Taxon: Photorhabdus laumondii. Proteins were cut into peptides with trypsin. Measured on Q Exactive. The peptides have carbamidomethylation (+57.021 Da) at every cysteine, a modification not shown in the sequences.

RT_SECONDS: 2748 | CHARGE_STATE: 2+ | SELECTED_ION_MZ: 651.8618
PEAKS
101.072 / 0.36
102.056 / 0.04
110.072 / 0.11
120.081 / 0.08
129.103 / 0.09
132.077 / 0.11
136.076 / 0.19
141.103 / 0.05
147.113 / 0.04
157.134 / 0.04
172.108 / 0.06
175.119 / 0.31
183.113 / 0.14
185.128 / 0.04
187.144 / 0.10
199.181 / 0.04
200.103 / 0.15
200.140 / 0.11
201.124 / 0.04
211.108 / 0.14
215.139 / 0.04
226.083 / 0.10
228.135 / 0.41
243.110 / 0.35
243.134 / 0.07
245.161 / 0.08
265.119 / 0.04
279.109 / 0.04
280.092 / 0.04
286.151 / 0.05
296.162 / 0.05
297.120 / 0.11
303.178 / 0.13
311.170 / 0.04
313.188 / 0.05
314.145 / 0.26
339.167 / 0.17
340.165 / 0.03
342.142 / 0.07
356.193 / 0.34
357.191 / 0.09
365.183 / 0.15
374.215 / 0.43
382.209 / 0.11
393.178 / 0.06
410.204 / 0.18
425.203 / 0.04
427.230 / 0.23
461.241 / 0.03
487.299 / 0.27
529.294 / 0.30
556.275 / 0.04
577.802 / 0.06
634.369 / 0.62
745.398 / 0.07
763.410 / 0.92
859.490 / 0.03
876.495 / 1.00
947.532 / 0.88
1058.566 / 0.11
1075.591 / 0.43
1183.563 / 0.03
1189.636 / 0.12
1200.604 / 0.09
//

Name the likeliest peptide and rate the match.
INQALEFIAQR - 99%

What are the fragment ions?
101.07 -> imm. Q, 102.06 -> imm. E, 120.08 -> imm. F, 157.13 -> int. AL-CO, 172.11 -> int. QA-CO, 175.12 -> y1, 185.13 -> int. AL, 200.10 -> int. QA, 200.14 -> a2, 211.11 -> b2-NH3, 215.14 -> int. LE-CO, 228.14 -> b2, 243.11 -> int. NQ, 243.13 -> int. LE, 286.15 -> y2-NH3, 303.18 -> y2, 313.19 -> int. QAL, 314.15 -> int. NQA, 339.17 -> b3-NH3, 340.17 -> b3-NH3 13C, 356.19 -> b3, 357.19 -> y3-NH3, 374.22 -> y3, 382.21 -> y6^2+, 410.20 -> b4-NH3, 427.23 -> b4, 461.24 -> int. ALEF, 487.30 -> y4, 529.29 -> y9-H2O^2+, 634.37 -> y5, 745.40 -> y6-H2O, 763.41 -> y6, 876.50 -> y7, 947.53 -> y8, 1058.57 -> y9-NH3, 1075.59 -> y9, 1189.64 -> y10